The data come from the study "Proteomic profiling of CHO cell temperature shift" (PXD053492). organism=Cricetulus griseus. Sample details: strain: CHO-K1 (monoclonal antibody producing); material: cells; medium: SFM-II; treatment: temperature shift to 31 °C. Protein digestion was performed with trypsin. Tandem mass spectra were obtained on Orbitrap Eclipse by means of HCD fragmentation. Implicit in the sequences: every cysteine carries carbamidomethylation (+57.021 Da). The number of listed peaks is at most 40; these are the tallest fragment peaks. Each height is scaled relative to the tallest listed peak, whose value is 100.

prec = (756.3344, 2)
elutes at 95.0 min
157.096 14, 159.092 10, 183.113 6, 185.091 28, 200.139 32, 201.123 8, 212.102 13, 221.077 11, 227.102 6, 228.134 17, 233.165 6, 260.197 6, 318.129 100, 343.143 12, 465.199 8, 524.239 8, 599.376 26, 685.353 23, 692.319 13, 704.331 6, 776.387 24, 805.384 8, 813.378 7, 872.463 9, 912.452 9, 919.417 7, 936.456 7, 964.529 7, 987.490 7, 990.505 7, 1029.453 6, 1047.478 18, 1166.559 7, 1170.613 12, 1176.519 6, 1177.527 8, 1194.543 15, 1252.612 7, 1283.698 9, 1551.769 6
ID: LPDGSSFTNQFPSD, 0.90
Modified residues: none
Elemental formula: C66H94N16O25
Monoisotopic mass: 1510.6576 Da
Bonds covered: 6 of 13
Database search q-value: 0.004
Protein match: UBX domain-containing protein 4 (Ubxn4, G3GZQ8)
Protein positions: 324-337
Marked peaks: [(221.077, "y2"), (318.129, "y3"), (465.199, "y4"), (704.331, "b7"), (805.384, "b8"), (919.417, "b9"), (1029.453, "b10-H2O"), (1047.478, "b10"), (1176.519, "b11-H2O"), (1177.527, "b11-NH3"), (1194.543, "b11")]